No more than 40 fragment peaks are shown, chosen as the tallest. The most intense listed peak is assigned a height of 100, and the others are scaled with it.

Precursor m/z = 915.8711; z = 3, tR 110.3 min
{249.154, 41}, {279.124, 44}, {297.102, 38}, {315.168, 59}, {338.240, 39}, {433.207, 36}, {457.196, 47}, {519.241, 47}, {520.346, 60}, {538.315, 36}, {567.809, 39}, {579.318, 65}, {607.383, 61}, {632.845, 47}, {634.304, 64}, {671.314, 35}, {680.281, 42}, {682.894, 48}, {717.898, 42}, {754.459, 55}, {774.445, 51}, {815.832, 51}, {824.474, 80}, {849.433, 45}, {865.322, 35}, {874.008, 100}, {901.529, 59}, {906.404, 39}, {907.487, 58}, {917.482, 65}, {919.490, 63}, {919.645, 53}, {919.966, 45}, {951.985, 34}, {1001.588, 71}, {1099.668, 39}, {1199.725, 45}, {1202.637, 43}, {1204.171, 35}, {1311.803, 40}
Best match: AEQQPNLTIGVLVAIVVVFFSLFLK
Est. probability: 90%
Theoretical neutral mass: 2744.5881 Da | Mass error: +1.2 ppm | Intensity explained: 18% | Bond coverage: 7 of 24 | Stretches of unproven order: A1-Q4, P5-A14, I15-V16, L22-K25
Peak identities:
{249.154, 41} "?", {279.124, 44} "?", {297.102, 38} "?", {315.168, 59} "?", {338.240, 39} "?", {433.207, 36} "?", {457.196, 47} "b4", {519.241, 47} "?", {520.346, 60} "y4", {538.315, 36} "?", {567.809, 39} "?", {579.318, 65} "?", {607.383, 61} "y5", {632.845, 47} "?", {634.304, 64} "?", {671.314, 35} "?", {680.281, 42} "?", {682.894, 48} "?", {717.898, 42} "?", {754.459, 55} "y6", {774.445, 51} "?", {815.832, 51} "?", {824.474, 80} "?", {849.433, 45} "?", {865.322, 35} "?", {874.008, 100} "?", {901.529, 59} "y7", {906.404, 39} "?", {907.487, 58} "?", {917.482, 65} "?", {919.490, 63} "?", {919.645, 53} "?", {919.966, 45} "?", {951.985, 34} "?", {1001.588, 71} "?", {1099.668, 39} "y9", {1199.725, 45} "?", {1202.637, 43} "?", {1204.171, 35} "?", {1311.803, 40} "y11"

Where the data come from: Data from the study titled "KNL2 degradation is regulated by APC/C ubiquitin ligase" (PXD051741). The material is from Arabidopsis thaliana. Protease used: trypsin. These spectra were measured on maXis.